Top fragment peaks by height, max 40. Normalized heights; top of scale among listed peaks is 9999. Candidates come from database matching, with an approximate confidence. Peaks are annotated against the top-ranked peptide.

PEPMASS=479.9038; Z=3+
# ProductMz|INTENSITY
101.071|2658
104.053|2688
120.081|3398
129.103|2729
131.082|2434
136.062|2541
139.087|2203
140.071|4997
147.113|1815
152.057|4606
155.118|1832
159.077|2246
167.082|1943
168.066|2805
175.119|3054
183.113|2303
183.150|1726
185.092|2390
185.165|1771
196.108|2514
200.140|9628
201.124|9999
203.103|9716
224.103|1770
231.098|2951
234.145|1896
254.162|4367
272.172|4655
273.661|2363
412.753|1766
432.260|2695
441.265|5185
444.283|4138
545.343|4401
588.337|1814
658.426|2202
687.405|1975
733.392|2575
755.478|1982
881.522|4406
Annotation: 129.103 is y(1)-18; 147.113 is y(1); 203.103 is a(2); 231.098 is b(2); 412.753 is y(7)-98^2; 432.260 is y(3); 441.265 is y(8)-98^2; 545.343 is y(4); 658.426 is y(5); 755.478 is y(6); 881.522 is y(8)-98
Match: TEDIGS[+79.9663]PLLERK
Estimated confidence: near certain
Calculated monoisotopic mass: 1436.6912 Da
Mass error: -1.1 ppm
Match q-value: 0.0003
Order taken from the database: T1-E2, D3-S6, E10-R11

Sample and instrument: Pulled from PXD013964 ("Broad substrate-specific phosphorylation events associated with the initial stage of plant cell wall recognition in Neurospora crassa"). The specimen is from Neurospora crassa. Digestion enzyme: trypsin. Acquisition instrument: Q Exactive.